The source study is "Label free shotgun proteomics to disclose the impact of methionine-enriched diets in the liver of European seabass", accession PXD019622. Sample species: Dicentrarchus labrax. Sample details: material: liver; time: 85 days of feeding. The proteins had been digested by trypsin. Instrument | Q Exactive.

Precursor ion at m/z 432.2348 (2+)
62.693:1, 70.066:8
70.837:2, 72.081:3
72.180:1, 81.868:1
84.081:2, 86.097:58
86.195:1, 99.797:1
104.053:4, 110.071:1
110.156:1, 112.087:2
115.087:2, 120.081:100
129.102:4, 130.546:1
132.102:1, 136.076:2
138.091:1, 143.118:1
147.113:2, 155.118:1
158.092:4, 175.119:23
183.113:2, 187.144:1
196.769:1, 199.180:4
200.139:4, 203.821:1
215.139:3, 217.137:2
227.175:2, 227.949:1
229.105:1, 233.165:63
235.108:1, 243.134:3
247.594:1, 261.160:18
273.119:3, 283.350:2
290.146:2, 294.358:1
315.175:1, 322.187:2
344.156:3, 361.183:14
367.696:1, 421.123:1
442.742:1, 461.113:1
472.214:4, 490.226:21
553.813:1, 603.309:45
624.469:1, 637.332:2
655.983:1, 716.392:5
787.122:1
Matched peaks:
- y1, 175.119
- y2, 290.146
- y3, 361.183
- y4, 490.226
- y5, 603.309
- y6, 716.392
- b2, 261.160
- y1-17, 158.092
- y2-17, 273.119
- y3-17, 344.156
- y4-18, 472.214
- a2, 233.165
- int. LL-28, 199.180
- int. LE-28, 215.139
- int. LL, 227.175
- int. LE, 243.134
- imm. L/I, 86.097
- imm. R-17, 112.087
- imm. F, 120.081
Candidate: FLLEADR, almost certain
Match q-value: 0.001
From protein: Si:ch211-93g23.2 (A0A8C4IUB3)
Organism: Dicentrarchus labrax
Neutral mass: 862.455 Da
Order not fixed by the main ion series: none